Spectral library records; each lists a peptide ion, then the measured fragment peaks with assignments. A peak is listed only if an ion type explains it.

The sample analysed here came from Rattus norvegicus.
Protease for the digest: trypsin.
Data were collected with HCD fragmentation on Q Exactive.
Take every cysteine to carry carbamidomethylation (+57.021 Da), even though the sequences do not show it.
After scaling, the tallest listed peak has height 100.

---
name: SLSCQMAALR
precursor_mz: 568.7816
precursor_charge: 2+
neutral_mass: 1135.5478
mz: [173.129, 175.119, 183.113, 201.124, 220.074, 248.070, 270.146, 288.156, 288.203, 289.098, 359.238, 376.127, 430.276, 561.317, 672.355, 689.375, 936.438]
abundance: [100, 19, 5, 26, 5, 12, 3, 2, 7, 3, 10, 7, 20, 33, 7, 32, 67]
annotation: ["a2", "y1", "b2-H2O", "b2", "int SC-CO", "int SC", "b3-H2O", "b3", "y2", "int CQ", "y3", "int SCQ", "y4", "y5", "y6-NH3", "y6", "y8"]
Conf.: very strong

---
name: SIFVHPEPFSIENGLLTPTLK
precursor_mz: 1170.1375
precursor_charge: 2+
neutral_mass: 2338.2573
mz: [147.113, 171.113, 173.129, 181.097, 199.108, 201.124, 209.140, 227.103, 235.119, 237.135, 260.197, 294.182, 312.192, 346.150, 348.192, 357.176, 361.243, 364.162, 384.202, 419.266, 440.287, 447.260, 458.297, 541.334, 556.324, 559.345, 566.310, 584.319, 672.430, 681.375, 765.438, 777.883, 810.414, 842.544, 878.484, 938.003, 941.488, 947.010, 956.582, 1054.542, 1070.071, 1085.620, 1141.571, 1161.631, 1236.633, 1254.649, 1285.732, 1383.696, 1497.745, 1529.858, 1554.768, 1658.908, 1667.841, 1737.946, 1738.931, 1755.955, 1780.932, 1863.965, 1881.987, 1893.025]
abundance: [5, 4, 8, 6, 7, 18, 5, 4, 8, 6, 12, 10, 5, 7, 55, 8, 4, 5, 9, 8, 10, 21, 81, 4, 45, 23, 7, 64, 8, 4, 4, 11, 19, 6, 5, 14, 3, 15, 9, 7, 5, 8, 4, 10, 4, 8, 6, 9, 5, 31, 7, 8, 11, 7, 10, 100, 13, 13, 19, 11]
annotation: ["y1", "int GL", "a2", "int TP-H2O", "int TP", "b2", "int VH-CO", "int PE", "int HP", "int VH", "y2", "int LTP-H2O", "int LTP", "int HPE-H2O", "b3", "int IEN", "y3", "int HPE", "int FVH", "a4", "y4-H2O", "b4", "y4", "y5-H2O", "a5", "y5", "b5-H2O", "b5", "y6", "b6", "y14++", "b14++", "b7", "y8", "y16++", "y17-H2O++", "b17++", "y17++", "y9", "b9", "y19++", "y10", "b10", "precursor-NH3++", "b11-H2O", "b11", "y12", "b12", "b13", "y14", "b14", "y15", "b15", "y16-H2O", "y16-NH3", "y16", "b16", "b17-H2O", "b17", "y17"]
Conf.: very strong